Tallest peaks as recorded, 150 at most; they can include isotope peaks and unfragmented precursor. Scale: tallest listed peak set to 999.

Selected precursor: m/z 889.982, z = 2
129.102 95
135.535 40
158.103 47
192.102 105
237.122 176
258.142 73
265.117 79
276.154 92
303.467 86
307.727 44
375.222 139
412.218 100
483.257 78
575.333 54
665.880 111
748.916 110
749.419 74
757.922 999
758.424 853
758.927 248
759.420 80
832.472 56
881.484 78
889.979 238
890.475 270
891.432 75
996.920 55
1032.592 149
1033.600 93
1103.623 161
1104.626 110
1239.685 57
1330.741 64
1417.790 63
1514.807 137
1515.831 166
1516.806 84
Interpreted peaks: 757.922 = y15++ | 758.424 = y15++ iso1 | 890.475 = precursor++ iso1 | 758.927 = y15++ iso2 | 889.979 = precursor++ | 237.122 = a2 | 1103.623 = y10 | 1032.592 = y9 | 375.222 = y3 | 665.880 = y13++ | 1104.626 = y10 iso1 | 748.916 = y15-H2O++ | 412.218 = PSGGL internal | 129.102 = y1-H2O | 1033.600 = y9 iso1 | 276.154 = y2 | 265.117 = b2 | 483.257 = PSGGLA internal | 749.419 = y15-H2O++ iso1 | 258.142 = y2-H2O | 1330.741 = y13 | 1417.790 = y14 | 832.472 = y7 | 575.333 = y5
Rank 1: YTPSGGLASLKESIVEK, probability 99%
PTMs: none
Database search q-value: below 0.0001
Taxon: Bacillus atrophaeus
Measured neutral mass: 1777.949 Da

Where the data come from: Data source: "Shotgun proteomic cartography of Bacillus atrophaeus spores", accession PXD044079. Taxon: Bacillus atrophaeus ATCC 9372. Recorded for this sample: strain: ATCC 9372; material: spores; extract: SDS-PAGE single band, trypsin digest. Protease: trypsin. Instrument: Q Exactive HF.